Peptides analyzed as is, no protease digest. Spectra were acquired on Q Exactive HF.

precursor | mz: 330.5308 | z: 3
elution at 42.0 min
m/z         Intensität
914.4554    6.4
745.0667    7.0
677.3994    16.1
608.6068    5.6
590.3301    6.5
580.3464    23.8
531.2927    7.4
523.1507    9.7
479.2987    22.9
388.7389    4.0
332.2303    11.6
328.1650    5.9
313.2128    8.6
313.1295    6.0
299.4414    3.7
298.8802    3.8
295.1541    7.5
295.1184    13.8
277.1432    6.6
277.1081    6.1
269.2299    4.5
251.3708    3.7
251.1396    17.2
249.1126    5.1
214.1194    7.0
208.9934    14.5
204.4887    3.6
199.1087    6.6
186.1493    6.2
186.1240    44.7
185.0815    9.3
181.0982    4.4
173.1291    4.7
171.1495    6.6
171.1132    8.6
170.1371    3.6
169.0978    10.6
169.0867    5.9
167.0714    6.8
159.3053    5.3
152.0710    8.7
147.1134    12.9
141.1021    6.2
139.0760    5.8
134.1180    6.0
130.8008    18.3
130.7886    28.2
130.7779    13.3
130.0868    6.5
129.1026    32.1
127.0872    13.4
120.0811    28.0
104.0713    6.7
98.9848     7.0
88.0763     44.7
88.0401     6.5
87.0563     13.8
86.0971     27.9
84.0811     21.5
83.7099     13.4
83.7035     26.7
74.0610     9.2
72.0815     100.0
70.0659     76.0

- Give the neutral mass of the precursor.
  Applying (m/z − 1.00728) × 3 yields 988.571 Da.

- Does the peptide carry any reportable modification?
  No modification to report.

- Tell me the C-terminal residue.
  Lysine, symbol K.

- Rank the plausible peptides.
  NVVPTFGKK
How sure: confident, 99%

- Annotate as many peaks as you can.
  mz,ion
70.0659,Imm-P
72.0815,Imm-V
74.0610,y1++
84.0811,Imm-K-NH3
87.0563,a1+
120.0811,Imm-F
129.1026,y1-H2O+
130.0868,y1-NH3+
147.1134,y1+
171.1132,PT-CO internal
181.0982,PT-H2O internal
186.1240,a2+
199.1087,PT internal
214.1194,b2+
332.2303,y3+
388.7389,y7++
479.2987,y4+
531.2927,PTFGK internal
580.3464,y5+
677.3994,y6+

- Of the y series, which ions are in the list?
  y1, y3, y4, y5, y6 and y7.

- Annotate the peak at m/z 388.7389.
  At m/z 388.7389 the ion is y7++, which denotes the last 7 residues (VPTFGKK), charge 2+.

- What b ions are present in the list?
  b2.

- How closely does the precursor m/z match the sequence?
  The calculated m/z is 330.5308, so the error is 0.0 ppm.